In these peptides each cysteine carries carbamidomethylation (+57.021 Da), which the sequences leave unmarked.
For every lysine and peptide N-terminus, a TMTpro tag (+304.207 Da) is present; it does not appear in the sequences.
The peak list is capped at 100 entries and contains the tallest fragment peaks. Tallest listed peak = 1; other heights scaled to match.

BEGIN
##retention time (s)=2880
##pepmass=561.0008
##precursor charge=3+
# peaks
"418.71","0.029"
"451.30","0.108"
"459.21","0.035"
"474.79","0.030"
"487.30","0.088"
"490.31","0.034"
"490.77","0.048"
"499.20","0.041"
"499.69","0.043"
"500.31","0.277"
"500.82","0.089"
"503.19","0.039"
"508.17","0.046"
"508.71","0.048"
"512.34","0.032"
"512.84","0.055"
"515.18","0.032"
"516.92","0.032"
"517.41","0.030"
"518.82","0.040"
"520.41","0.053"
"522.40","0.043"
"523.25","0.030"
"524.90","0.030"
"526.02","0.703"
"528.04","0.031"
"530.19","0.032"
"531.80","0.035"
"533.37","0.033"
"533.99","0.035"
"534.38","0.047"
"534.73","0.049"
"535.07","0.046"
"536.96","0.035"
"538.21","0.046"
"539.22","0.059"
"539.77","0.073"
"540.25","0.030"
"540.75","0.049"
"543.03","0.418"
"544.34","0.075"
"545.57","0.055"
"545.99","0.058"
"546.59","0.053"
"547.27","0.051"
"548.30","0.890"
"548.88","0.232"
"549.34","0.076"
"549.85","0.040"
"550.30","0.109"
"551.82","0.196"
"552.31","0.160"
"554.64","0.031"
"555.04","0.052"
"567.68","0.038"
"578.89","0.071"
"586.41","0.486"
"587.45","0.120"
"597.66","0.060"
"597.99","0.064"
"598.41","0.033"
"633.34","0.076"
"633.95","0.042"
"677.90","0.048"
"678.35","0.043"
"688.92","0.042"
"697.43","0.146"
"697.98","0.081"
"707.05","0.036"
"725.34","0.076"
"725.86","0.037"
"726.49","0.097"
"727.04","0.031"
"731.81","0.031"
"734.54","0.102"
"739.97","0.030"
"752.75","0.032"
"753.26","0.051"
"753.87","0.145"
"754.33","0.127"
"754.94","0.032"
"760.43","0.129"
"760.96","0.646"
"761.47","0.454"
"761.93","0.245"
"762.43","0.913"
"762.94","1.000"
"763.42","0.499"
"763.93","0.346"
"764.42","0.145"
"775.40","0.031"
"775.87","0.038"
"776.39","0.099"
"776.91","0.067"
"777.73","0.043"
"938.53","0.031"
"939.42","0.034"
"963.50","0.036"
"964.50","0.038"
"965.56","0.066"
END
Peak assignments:
mz,ion
487.30,y4
586.41,y5 +V
697.43,b8++
753.87,b9++ +I
548.30,b3 or b5++
587.45,y5 13C
First choice: GGEKDVAQIR (prob. 0.90)
Elemental formula: C60[13C]14H127N17[15N]4O22
Share of listed intensity explained: 15%
Bonds covered: 4 of 9
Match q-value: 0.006
Source protein: Large ribosomal subunit protein bL9 (rplI, A0A291QBQ0)
Position in protein: 42-51
Species: Streptomyces formicae
Observed mass: 1679.981 Da
Order not shown by the fragments: G1-D5, A7-Q8

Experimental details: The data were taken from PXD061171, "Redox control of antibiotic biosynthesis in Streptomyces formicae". Species: Streptomyces formicae. Experimental condition: material: whole-cell biomass; medium: SFM agar; time: 5 days growth. Digestion enzyme: trypsin. Spectra were acquired by CID fragmentation; the instrument was Orbitrap Eclipse. Fragment m/z values are accurate only to about 0.5.